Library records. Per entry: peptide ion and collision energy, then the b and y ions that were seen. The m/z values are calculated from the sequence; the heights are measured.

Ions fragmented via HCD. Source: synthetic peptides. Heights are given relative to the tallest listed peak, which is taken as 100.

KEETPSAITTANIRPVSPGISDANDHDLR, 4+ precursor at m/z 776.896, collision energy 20
> 175.119; 7.4 = y1
> 258.145; 6.1 = b2
> 270.648; 4.9 = y4^2
> 288.203; 84.2 = y2
> 328.162; 6.1 = y5^2
> 387.187; 4.5 = b3
> 420.702; 27.5 = y7^2
> 478.215; 4.6 = y8^2
> 479.248; 4.2 = b9^2
> 488.235; 18.4 = b4
> 521.731; 21.4 = y9^2
> 540.289; 7.5 = y4
> 578.273; 4.9 = y10^2
> 622.312; 7.6 = b12^2
> 655.310; 20.8 = y12^2
> 655.316; 20.8 = y5
> 743.357; 11.1 = b7
> 748.360; 8.1 = y14^2
> 750.380; 8.8 = y21^3
> 756.904; 5.6 = b14^2
> 769.359; 25.9 = y6
> 840.396; 6.8 = y7
> 854.965; 6.4 = b16^2
> 856.441; 9.2 = b8
> 873.116; 66.9 = y25^3
> 898.481; 27.1 = b17^2
> 901.451; 8.3 = b26^3
> 906.798; 16.5 = y26^3
> 939.793; 100.0 = b27^3
> 955.423; 9.8 = y8
> 957.489; 4.7 = b9
> 975.518; 37.9 = b19^2
> 988.501; 5.4 = y18^2
> 992.827; 16.8 = y28^3
> 1024.019; 5.7 = y19^2
> 1032.060; 13.4 = b20^2
> 1042.455; 22.9 = y9
> 1074.543; 4.6 = y20^2
> 1075.576; 11.9 = b21^2
> 1125.067; 15.1 = y21^2
> 1133.090; 8.7 = b22^2
> 1212.560; 5.0 = y11
> 1283.143; 4.7 = b25^2
> 1309.170; 7.7 = y25^2

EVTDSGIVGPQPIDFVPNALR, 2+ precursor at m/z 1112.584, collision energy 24
> 175.119; 8.3 = y1
> 229.118; 1.8 = b2
> 288.203; 4.0 = y2
> 330.166; 1.3 = b3
> 359.240; 3.1 = y3
> 445.193; 4.0 = b4
> 473.283; 1.8 = y4
> 532.225; 4.9 = b5
> 570.336; 100.0 = y5
> 589.246; 20.1 = b6
> 669.404; 12.0 = y6
> 683.878; 4.9 = y12^2
> 702.330; 51.6 = b7
> 712.388; 6.6 = y13^2
> 761.922; 11.3 = y14^2
> 801.399; 39.3 = b8
> 816.473; 11.5 = y7
> 818.464; 3.3 = y15^2
> 846.975; 2.9 = y16^2
> 858.420; 14.1 = b9
> 890.491; 2.0 = y17^2
> 931.500; 18.4 = y8
> 948.005; 0.9 = y18^2
> 998.529; 3.7 = y19^2
> 1044.584; 1.2 = y9
> 1083.532; 8.7 = b11
> 1141.636; 34.3 = y10
> 1180.584; 0.6 = b12
> 1269.695; 1.4 = y11
> 1293.668; 3.9 = b13
> 1366.748; 35.5 = y12
> 1408.695; 1.5 = b14
> 1423.769; 94.9 = y13
> 1522.838; 34.8 = y14
> 1555.764; 2.2 = b15
> 1635.922; 1.6 = y15
> 1654.832; 6.5 = b16
> 1692.943; 2.7 = y16
> 1779.975; 1.1 = y17

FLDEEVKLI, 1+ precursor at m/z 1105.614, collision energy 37
> 261.160; 57.1 = b2
> 373.281; 32.5 = y3
> 376.187; 100.0 = b3
> 505.229; 36.5 = b4
> 634.272; 36.8 = b5

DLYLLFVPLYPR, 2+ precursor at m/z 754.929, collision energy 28
> 229.118; 17.8 = b2
> 272.172; 9.4 = y2
> 392.182; 59.0 = b3
> 505.266; 31.1 = b4
> 618.350; 12.8 = b5
> 645.372; 77.0 = y5
> 744.440; 36.9 = y6
> 765.418; 8.2 = b6
> 864.487; 2.3 = b7
> 891.509; 100.0 = y7
> 1004.593; 53.7 = y8
> 1117.677; 18.4 = y9

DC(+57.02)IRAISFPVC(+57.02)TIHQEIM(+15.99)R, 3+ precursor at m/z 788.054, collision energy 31
> 175.119; 15.9 = y1
> 276.065; 5.8 = b2
> 322.154; 3.3 = y2
> 365.189; 2.3 = b6^2
> 408.705; 4.9 = b7^2
> 415.203; 45.9 = y6^2
> 435.238; 8.1 = y3
> 471.745; 7.2 = y7^2
> 482.239; 9.5 = b8^2
> 522.269; 9.5 = y8^2
> 530.766; 21.0 = b9^2
> 545.250; 3.2 = b4
> 564.281; 11.3 = y4
> 580.300; 11.9 = b10^2
> 602.284; 20.8 = y9^2
> 616.287; 5.2 = b5
> 660.315; 3.8 = b11^2
> 692.340; 39.8 = y5
> 700.345; 27.8 = y11^2
> 710.839; 4.8 = b12^2
> 729.371; 10.0 = b6
> 767.381; 100.0 = b13^2
> 773.879; 3.6 = y12^2
> 816.403; 21.3 = b7
> 817.395; 12.1 = y13^2
> 829.398; 51.6 = y6
> 835.911; 15.4 = b14^2
> 899.940; 12.3 = b15^2
> 909.456; 4.4 = y15^2
> 942.483; 14.0 = y7
> 963.472; 89.9 = b8
> 964.461; 46.1 = b16^2
> 1021.003; 6.0 = b17^2
> 1043.530; 11.5 = y8
> 1094.521; 5.0 = b18^2
> 1159.593; 27.7 = b10
> 1203.561; 15.6 = y9
> 1302.629; 3.8 = y10
> 1319.624; 5.0 = b11
> 1399.682; 4.4 = y11
> 1420.671; 10.5 = b12
> 1533.755; 13.9 = b13

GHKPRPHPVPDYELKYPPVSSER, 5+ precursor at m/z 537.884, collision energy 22
> 175.119; 1.8 = y1
> 195.088; 1.8 = b2
> 196.100; 0.8 = y3^2
> 239.616; 9.3 = y4^2
> 304.162; 2.6 = y2
> 323.183; 0.5 = b3
> 336.195; 4.8 = b9^3
> 337.677; 0.7 = y6^2
> 386.203; 4.1 = y7^2
> 391.194; 14.4 = y3
> 405.728; 2.2 = b7^2
> 406.888; 1.6 = b11^3
> 454.254; 1.1 = b8^2
> 461.242; 1.3 = b12^3
> 467.735; 0.6 = y8^2
> 478.226; 100.0 = y4
> 489.921; 0.6 = y12^3
> 503.788; 34.1 = b9^2
> 531.783; 1.3 = y9^2
> 541.951; 0.8 = b14^3
> 560.614; 13.9 = y14^3
> 577.294; 10.0 = y5
> 584.650; 6.5 = b15^3
> 588.325; 4.8 = y10^2
> 609.828; 10.5 = b11^2
> 639.004; 85.3 = b16^3
> 652.846; 3.0 = y11^2
> 671.355; 37.9 = b17^3
> 674.347; 3.7 = y6
> 691.360; 4.7 = b12^2
> 703.706; 1.3 = b18^3
> 704.025; 1.4 = y18^3
> 734.378; 1.8 = y12^2
> 736.729; 12.2 = b19^3
> 755.881; 2.8 = b13^2
> 771.400; 2.1 = y7
> 812.423; 2.1 = b14^2
> 840.417; 3.6 = y14^2
> 876.471; 5.1 = b15^2

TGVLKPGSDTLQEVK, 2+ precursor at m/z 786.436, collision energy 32
> 147.113; 5.1 = y1
> 159.076; 4.7 = b2
> 246.181; 7.5 = y2
> 258.145; 64.3 = b3
> 371.229; 14.1 = b4
> 375.224; 2.3 = y3
> 478.756; 1.3 = b10^2
> 499.324; 3.1 = b5
> 503.282; 3.9 = y4
> 535.298; 0.7 = b11^2
> 537.277; 5.6 = y10^2
> 596.377; 0.8 = b6
> 599.327; 1.1 = b12^2
> 601.325; 10.4 = y11^2
> 616.366; 1.7 = y5
> 657.867; 2.4 = y12^2
> 663.849; 1.9 = b13^2
> 707.401; 0.9 = y13^2
> 717.414; 5.3 = y6
> 832.441; 1.1 = y7
> 855.457; 1.9 = b9
> 919.473; 1.8 = y8
> 956.505; 4.0 = b10
> 976.495; 4.5 = y9
> 1069.589; 4.1 = b11
> 1073.547; 100.0 = y10
> 1197.647; 1.7 = b12
> 1201.642; 8.6 = y11
> 1314.726; 2.9 = y12
> 1326.690; 4.1 = b13
> 1425.758; 1.3 = b14

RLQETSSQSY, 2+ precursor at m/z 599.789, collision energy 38
> 182.081; 100.0 = y1
> 269.113; 56.0 = y2
> 270.192; 9.9 = b2
> 398.251; 22.6 = b3
> 527.294; 41.0 = b4
> 628.341; 29.9 = b5
> 715.373; 35.0 = b6
> 802.405; 51.2 = b7
> 930.464; 47.3 = b8
> 1017.496; 12.9 = b9

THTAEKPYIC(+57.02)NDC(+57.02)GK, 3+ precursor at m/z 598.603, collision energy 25
> 147.113; 1.8 = y1
> 204.134; 2.4 = y2
> 239.114; 69.6 = b2
> 340.162; 8.7 = b3
> 364.165; 12.4 = y3
> 377.136; 1.2 = y6^2
> 383.198; 1.2 = b7^2
> 411.199; 1.4 = b4
> 433.678; 1.4 = y7^2
> 464.730; 3.4 = b8^2
> 479.192; 1.2 = y4
> 515.210; 0.3 = y8^2
> 521.272; 4.6 = b9^2
> 540.241; 3.6 = b5
> 563.736; 14.0 = y9^2
> 601.287; 1.6 = b10^2
> 627.784; 7.1 = y10^2
> 658.309; 0.6 = b11^2
> 668.336; 2.7 = b6
> 692.305; 4.4 = y11^2
> 715.822; 6.2 = b12^2
> 727.824; 18.8 = y12^2
> 753.265; 11.9 = y6
> 778.348; 100.0 = y13^2
> 795.837; 0.3 = b13^2
> 824.348; 1.1 = b14^2
> 846.877; 0.5 = y14^2
> 866.349; 6.1 = y7
> 928.452; 0.6 = b8
> 1029.413; 2.3 = y8
> 1041.536; 0.5 = b9
> 1126.466; 12.8 = y9
> 1254.561; 0.3 = y10

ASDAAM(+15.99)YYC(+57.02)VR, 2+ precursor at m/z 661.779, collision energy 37
> 159.076; 21.1 = b2
> 175.119; 33.3 = y1
> 274.103; 71.9 = b3
> 274.187; 11.5 = y2
> 345.140; 21.7 = b4
> 416.178; 6.1 = b5
> 434.218; 35.2 = y3
> 454.194; 3.4 = y6^2
> 597.281; 59.5 = y4
> 760.345; 100.0 = y5
> 907.380; 23.6 = y6
> 978.417; 15.8 = y7
> 1049.454; 4.6 = y8
> 1164.481; 1.7 = y9

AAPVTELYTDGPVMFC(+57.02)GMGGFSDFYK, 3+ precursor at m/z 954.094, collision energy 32
> 147.113; 30.7 = y1
> 240.134; 15.1 = b3
> 310.176; 32.0 = y2
> 339.203; 10.2 = b4
> 440.250; 7.1 = b5
> 457.245; 29.1 = y3
> 569.293; 18.0 = b6
> 572.271; 19.5 = y4
> 659.304; 29.4 = y5
> 682.377; 22.6 = b7
> 806.372; 20.4 = y6
> 845.440; 19.6 = b8
> 863.393; 24.6 = y7
> 920.415; 100.0 = y8
> 1051.455; 27.8 = y9
> 1061.515; 8.0 = b10
> 1108.477; 76.6 = y10
> 1118.536; 21.2 = b11
> 1268.507; 51.3 = y11
> 1314.658; 13.4 = b13
> 1415.576; 34.2 = y12
> 1546.616; 19.8 = y13

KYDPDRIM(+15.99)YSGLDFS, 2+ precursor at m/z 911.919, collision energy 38
> 106.050; 6.7 = y1
> 253.118; 48.1 = y2
> 292.166; 26.3 = b2
> 407.193; 100.0 = b3
> 518.250; 11.0 = b8^2
> 619.272; 11.1 = b5
> 643.298; 8.8 = b10^2
> 671.808; 9.2 = b11^2
> 728.350; 9.6 = b12^2
> 775.373; 24.3 = b6
> 785.864; 6.2 = b13^2
> 888.457; 39.1 = b7
> 1035.493; 11.2 = b8
> 1198.556; 7.7 = b9

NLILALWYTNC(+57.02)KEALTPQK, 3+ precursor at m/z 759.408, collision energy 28
> 138.089; 0.5 = y2^2
> 147.113; 2.2 = y1
> 228.134; 58.4 = b2
> 275.171; 0.7 = y2
> 341.218; 61.8 = b3
> 372.224; 43.1 = y3
> 454.302; 7.9 = b4
> 473.272; 13.0 = y4
> 525.340; 8.7 = b5
> 537.784; 1.2 = y9^2
> 586.356; 2.5 = y5
> 594.806; 5.8 = y10^2
> 638.424; 3.2 = b6
> 645.330; 4.5 = y11^2
> 657.393; 4.4 = y6
> 726.861; 18.2 = y12^2
> 786.436; 5.2 = y7
> 819.901; 44.0 = y13^2
> 824.503; 1.0 = b7
> 876.443; 33.1 = y14^2
> 911.961; 52.4 = y15^2
> 914.531; 3.1 = y8
> 968.503; 100.0 = y16^2
> 1025.046; 63.4 = y17^2
> 1074.561; 2.5 = y9
> 1188.604; 3.5 = y10
> 1289.652; 8.2 = y11
> 1452.715; 8.2 = y12
> 1638.794; 1.1 = y13

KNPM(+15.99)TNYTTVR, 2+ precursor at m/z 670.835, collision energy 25
> 175.119; 6.6 = y1
> 243.145; 31.6 = b2
> 274.187; 0.9 = y2
> 375.235; 2.5 = y3
> 476.283; 3.4 = y4
> 487.233; 1.4 = b4
> 501.240; 2.5 = y8^2
> 549.766; 100.0 = y9^2
> 588.281; 0.8 = b5
> 606.788; 49.4 = y10^2
> 639.346; 89.1 = y5
> 702.324; 0.8 = b6
> 753.389; 5.8 = y6
> 854.437; 10.7 = y7
> 865.387; 0.5 = b7
> 966.435; 0.8 = b8
> 1001.472; 3.3 = y8
> 1098.525; 100.0 = y9
> 1166.551; 2.7 = b10
> 1212.568; 14.9 = y10